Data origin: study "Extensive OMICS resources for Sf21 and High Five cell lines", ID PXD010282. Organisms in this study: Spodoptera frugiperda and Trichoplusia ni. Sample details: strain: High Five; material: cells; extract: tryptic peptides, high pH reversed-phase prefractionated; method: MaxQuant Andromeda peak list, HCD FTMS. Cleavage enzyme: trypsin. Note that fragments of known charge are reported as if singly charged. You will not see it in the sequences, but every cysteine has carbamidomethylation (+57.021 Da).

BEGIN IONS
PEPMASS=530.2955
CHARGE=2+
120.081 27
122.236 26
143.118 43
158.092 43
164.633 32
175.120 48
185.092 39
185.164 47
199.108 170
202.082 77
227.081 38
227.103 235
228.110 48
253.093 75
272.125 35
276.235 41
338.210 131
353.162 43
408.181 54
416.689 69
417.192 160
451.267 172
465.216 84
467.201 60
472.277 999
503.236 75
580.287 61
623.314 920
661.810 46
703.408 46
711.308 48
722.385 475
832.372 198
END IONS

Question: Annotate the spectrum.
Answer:
mz,ion
175.12,y1 +R
451.27,y3 +LY
623.31,y5 +GD
722.39,y6 +V
338.21,b3 +[Gln->pyro-Glu]-QII
158.09,y1-17
272.13,VGD internal

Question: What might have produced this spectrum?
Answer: [Gln->pyro-Glu]-QIIVGDLYR (0.95)

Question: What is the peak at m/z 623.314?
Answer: What appears at m/z 623.314 is y5, namely the last 5 residues (GDLYR), charge 1+.

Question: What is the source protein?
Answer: Protein bcn92 (LOC113500073, A0A7E5W7E9, Trichoplusia ni), residues 69 to 77.

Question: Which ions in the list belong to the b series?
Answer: b3.